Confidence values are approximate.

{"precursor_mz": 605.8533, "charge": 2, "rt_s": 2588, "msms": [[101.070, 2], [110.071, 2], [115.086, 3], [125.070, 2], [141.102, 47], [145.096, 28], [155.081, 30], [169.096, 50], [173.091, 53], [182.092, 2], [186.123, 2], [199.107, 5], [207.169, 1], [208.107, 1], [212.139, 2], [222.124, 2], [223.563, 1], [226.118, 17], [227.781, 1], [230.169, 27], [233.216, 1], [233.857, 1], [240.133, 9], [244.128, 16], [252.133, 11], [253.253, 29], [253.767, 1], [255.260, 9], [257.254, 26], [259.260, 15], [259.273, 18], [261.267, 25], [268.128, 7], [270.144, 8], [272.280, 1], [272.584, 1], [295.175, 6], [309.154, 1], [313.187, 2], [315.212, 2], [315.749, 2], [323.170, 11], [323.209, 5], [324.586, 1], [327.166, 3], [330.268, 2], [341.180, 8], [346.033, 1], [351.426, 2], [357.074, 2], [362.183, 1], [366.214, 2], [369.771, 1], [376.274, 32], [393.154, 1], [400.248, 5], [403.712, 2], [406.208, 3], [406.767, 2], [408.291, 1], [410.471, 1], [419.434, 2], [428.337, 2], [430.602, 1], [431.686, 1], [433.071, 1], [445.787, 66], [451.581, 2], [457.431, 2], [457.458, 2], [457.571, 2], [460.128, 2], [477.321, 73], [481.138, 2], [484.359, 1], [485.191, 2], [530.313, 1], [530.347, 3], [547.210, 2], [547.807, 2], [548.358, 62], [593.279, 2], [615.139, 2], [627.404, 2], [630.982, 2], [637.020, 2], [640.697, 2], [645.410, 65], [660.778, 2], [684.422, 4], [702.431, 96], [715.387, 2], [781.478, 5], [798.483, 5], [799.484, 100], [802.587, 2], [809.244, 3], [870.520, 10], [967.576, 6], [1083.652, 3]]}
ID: TAAPAPGPATK(tmt)
Certainty: confident
Mods: a TMT 6/10/11-plex tag on K11 | Calculated mass: 1209.6920 Da | Bond coverage: 9 of 10 | Source protein: Transglutaminase-like domain-containing protein (MGAL_10B086807, A0A8B6H439) | Position in protein: 627-637 | Species: Mytilus galloprovincialis | Neutral mass: 1209.692 Da
What each peak is: 141.102 (int AP-CO), 145.096 (a2), 155.081 (b2-H2O), 169.096 (int AP), 173.091 (b2), 226.118 (b3-H2O), 230.169 (cleaved tag), 240.133 (int AAP), 244.128 (b3), 252.133 (int PGP), 270.144 (int PAT), 313.187 (a4), 323.170 (b4-H2O), 327.166 (int GPAT), 341.180 (b4), 376.274 (y1), 400.248 (y6(2+)), 477.321 (y2), 530.347 (y3-H2O), 548.358 (y3), 627.404 (y4-H2O), 645.410 (y4), 684.422 (y5-H2O), 702.431 (y5), 781.478 (y6-H2O), 799.484 (y6), 870.520 (y7), 967.576 (y8)

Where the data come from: Sample origin: Mytilus galloprovincialis. Mediterranean mussels were challenged with waterborne Vibrio splendidus for 24 hours and hemolymph proteomes were compared with unchallenged controls. Hemocytes and serum were analysed separately, each as a TMT 10-plex of 5 control and 5 infected pools, fractionated into 8 high-pH fractions. Sample details: run type: fraction series; material: hemocytes; tmt mix: 5 control and 5 Vibrio splendidus infected pools; fraction: high pH fraction 3. The proteins were cleaved with trypsin. Instrument = LTQ Orbitrap Elite.